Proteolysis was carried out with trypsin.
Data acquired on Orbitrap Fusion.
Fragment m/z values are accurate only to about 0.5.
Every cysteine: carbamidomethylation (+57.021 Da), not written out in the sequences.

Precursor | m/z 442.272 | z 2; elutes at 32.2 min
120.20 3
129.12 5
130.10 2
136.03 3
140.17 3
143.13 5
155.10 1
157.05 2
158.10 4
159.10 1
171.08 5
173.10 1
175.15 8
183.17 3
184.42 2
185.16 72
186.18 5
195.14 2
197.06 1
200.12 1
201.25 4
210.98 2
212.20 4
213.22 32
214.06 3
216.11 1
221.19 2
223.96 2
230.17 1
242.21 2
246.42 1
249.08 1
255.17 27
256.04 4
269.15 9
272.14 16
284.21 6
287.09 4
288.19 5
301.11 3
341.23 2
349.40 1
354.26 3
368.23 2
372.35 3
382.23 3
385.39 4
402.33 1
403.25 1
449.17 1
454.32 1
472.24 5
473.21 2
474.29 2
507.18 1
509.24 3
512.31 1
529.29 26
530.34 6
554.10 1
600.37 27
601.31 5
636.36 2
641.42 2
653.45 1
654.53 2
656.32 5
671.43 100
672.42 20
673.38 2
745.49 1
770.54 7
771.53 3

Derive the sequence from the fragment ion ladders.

Precursor m/z = 442.272, charge = 2+, neutral mass = 882.529 Da.

y ladder from the C-terminus, baseline water + proton = 19.018:
y1 175.15: +156.13 = R
y2 272.14: +96.99 = P
y3 385.39: +113.25 = L/I
y4 472.24: +86.85 = S
y5 529.29: +57.05 = G
y6 600.37: +71.08 = A
y7 671.43: +71.06 = A
y8 770.54: +99.11 = V
Beyond the last y ion, up to the whole peptide (MH+): 113.00 = L/I

b series, N-terminal end first, starting from the mass of a proton (1.007):
b2 213.22: +212.21 = a gap, perhaps D + P, or L/I + V
b3 284.21: +70.99 = A

The spectrum matches LVAAGSIPR, whose calculated mass is 882.529 Da. Caveat: nothing in these steps tells L from I.

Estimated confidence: 0.99
Peak assignments: 671.43 -> y7; 185.16 -> a2; 213.22 -> b2; 600.37 -> y6; 255.17 -> y2-NH3; 529.29 -> y5; 672.42 -> y7 M+1; 272.14 -> y2; 175.15 -> y1; 770.54 -> y8; 284.21 -> b3; 530.34 -> y5 M+1; 472.24 -> y4; 601.31 -> y6 M+1; 158.10 -> y1-NH3; 385.39 -> y3; 771.53 -> y8 M+1; 195.14 -> b2-H2O; 473.21 -> y4 M+1